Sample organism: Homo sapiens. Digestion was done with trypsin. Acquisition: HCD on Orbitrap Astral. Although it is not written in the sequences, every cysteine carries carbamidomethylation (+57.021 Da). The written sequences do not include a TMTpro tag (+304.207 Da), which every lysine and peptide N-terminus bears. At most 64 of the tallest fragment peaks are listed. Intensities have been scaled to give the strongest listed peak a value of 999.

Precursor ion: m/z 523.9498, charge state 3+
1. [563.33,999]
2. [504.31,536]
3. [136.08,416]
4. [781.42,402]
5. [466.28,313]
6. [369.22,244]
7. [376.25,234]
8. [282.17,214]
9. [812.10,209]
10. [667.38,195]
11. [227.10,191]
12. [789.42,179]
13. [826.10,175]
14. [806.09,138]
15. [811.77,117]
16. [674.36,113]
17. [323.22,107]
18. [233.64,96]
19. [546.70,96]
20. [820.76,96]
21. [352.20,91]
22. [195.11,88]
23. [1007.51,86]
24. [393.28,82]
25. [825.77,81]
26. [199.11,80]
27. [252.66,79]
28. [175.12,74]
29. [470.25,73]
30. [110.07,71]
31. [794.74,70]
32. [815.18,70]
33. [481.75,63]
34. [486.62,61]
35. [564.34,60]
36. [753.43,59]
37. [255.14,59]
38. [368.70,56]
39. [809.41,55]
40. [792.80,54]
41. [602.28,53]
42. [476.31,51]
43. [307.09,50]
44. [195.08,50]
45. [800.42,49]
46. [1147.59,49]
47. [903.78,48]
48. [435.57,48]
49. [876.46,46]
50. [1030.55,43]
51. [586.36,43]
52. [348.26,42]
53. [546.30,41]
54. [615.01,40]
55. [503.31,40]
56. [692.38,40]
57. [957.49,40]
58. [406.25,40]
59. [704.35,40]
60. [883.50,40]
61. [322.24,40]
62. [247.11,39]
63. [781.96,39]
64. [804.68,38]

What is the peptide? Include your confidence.
AQYNPEPPPPR
Estimated confidence: 99%

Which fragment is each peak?
m/z 136.08: imm. Y
m/z 175.12: y1
m/z 195.11: PP internal
m/z 199.11: PE-CO internal
m/z 227.10: PE internal
m/z 233.64: y4^2+
m/z 255.14: y2-NH3
m/z 282.17: y5^2+
m/z 348.26: a1
m/z 352.20: y3-NH3
m/z 369.22: y3
m/z 376.25: b1
m/z 466.28: y4
m/z 476.31: a2
m/z 504.31: b2
m/z 546.30: y5-NH3
m/z 563.33: y5
m/z 667.38: b3
m/z 674.36: y6-H2O
m/z 692.38: y6
m/z 781.42: b4
m/z 789.42: y7
m/z 1007.51: b6